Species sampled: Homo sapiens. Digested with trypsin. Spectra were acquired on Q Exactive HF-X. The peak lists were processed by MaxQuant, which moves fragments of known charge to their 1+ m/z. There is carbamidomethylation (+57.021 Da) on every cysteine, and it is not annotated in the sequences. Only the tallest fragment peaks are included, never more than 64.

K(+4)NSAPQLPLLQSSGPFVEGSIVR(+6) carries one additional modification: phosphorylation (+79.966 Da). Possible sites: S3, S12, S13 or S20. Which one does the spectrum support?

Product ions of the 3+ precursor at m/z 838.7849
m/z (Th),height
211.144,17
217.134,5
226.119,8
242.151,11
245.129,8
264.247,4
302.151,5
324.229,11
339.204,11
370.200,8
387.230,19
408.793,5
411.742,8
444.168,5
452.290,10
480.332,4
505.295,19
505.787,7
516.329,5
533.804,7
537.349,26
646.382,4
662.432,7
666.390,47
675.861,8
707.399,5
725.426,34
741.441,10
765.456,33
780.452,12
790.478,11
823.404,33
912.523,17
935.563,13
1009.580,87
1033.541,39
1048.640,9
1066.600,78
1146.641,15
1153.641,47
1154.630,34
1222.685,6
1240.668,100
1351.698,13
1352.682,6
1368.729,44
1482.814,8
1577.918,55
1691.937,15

S3 carries the modification: K(+4)NS(ph)APQLPLLQSSGPFVEGSIVR(+6). Evidence: b9 at 1033.541, y12 at 1240.668 and y13 at 1368.729. Fits S3. Does not fit S12. The ion evidence from y11 at 1153.641, y12 at 1240.668 and y13 at 1368.729 matches a modified S3 and not a modification on S13. The evidence from y9 at 1009.580, y10 at 1066.600 and y12 at 1240.668 fits S3 and not S20.

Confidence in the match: 99%
Annotation:
mz,ion
1240.668,y12
1009.580,y9
1066.600,y10
1153.641,y11
666.390,y6
1368.729,y13
1033.541,b9
725.426,b7-H3PO4
823.404,b7
765.456,y7
537.349,y5
505.295,y9++
387.230,b4-H3PO4
211.144,int. LP
912.523,y8
1691.937,y16
1146.641,b10
935.563,b9-H3PO4
1351.698,y13-NH3
339.204,int. PQL
324.229,int. LPL
242.151,int. QL
452.290,int. QLPL
1048.640,b10-H3PO4
675.861,y13-H2O++
245.129,int. PF
411.742,b8-H3PO4++
226.119,int. PQ
533.804,y10++
302.151,int. GPF
217.134,int. PF-CO
480.332,y4